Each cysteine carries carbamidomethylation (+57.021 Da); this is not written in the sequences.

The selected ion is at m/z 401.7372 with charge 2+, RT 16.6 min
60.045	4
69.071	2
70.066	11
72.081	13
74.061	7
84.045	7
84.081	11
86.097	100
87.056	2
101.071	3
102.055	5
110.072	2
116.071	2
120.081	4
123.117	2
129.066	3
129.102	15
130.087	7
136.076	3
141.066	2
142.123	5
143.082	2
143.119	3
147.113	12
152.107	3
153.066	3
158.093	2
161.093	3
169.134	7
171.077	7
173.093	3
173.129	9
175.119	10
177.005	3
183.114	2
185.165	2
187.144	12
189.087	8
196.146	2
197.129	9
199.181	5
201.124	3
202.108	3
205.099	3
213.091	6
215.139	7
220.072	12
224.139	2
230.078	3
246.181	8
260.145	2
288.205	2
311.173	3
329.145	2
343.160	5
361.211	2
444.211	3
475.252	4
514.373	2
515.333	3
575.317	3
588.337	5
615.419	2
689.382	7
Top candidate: LTINDVK (confidence 0.99)
Molecular formula: C35H63N9O12
Error: +0.3 ppm
Backbone bonds with an ion: 6 of 6
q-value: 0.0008
Protein match: Tryptophan--tRNA ligase, cytoplasmic (WRS1, Q12109)
Location: 154-160
Species: Saccharomyces cerevisiae
Precursor neutral mass: 801.460 Da
Labelled peaks: {"immonium L/I": 86.097, "y(1)-H2O": 129.102, "immonium V": 72.081, "a(2)": 187.144, "y(1)": 147.113, "immonium K-NH3": 84.081, "b(2)-H2O": 197.129, "y(2)": 246.181, "b(2)": 215.139, "immonium T": 74.061, "y(1)-NH3": 130.087, "y(6)": 689.382, "int IND": 343.160, "y(5)": 588.337, "y(4)": 475.252, "int ND": 230.078, "int TIND": 444.211, "int NDV": 329.145, "immonium N": 87.056, "y(3)": 361.211}

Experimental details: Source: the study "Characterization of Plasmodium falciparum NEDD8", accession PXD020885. Species sampled: Saccharomyces cerevisiae. Recorded for this sample: strain: BY4741; material: anti-HA immunoprecipitate of cell lysate; genotype: rub1 deletion expressing HA-tagged P. falciparum NEDD8; treatment: anti-HA immunoprecipitation; medium: YPD; extract: in-gel tryptic digest. Digestion was done with trypsin. Acquisition: HCD on Q Exactive HF.